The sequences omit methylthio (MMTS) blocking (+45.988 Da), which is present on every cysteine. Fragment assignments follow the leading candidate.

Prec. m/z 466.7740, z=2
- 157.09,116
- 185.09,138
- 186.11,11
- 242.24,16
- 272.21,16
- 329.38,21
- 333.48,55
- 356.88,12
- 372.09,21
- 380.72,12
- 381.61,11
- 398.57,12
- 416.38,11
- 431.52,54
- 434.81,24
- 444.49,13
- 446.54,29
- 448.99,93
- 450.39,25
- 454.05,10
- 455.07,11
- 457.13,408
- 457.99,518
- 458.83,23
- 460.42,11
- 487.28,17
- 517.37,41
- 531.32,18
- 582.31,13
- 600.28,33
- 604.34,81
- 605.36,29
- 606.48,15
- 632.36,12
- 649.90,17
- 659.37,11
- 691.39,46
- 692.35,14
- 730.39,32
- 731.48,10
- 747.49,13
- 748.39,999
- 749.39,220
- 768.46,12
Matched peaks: 157.09 a2 | 185.09 b2 | 329.38 b4 | 333.48 y3 | 431.52 y9(2+) | 446.54 y4 | 457.99 p-H2O(2+) | 517.37 y5 | 600.28 b7 | 604.34 y6 | 605.36 y6 13C | 691.39 y7 | 692.35 y7 13C | 730.39 y8-H2O | 748.39 y8 | 749.39 y8 13C
First choice: ALGSSAISVK (confidence 99%)
Theoretical neutral mass: 931.5338 Da
Mass error: -0.4 ppm
Share of listed intensity explained: 73%
Cleavages seen: 7 of 9
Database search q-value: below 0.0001
Neutral mass: 931.533 Da

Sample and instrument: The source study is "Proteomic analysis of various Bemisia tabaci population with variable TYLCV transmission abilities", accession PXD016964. This sample is of Bemisia tabaci origin. The sample: material: whole adult insects; medium: cotton seedlings. Proteins were subjected to digestion with trypsin. MS/MS acquired on LTQ Orbitrap Velos. Fragment masses are of low resolution, good to about 0.5 m/z.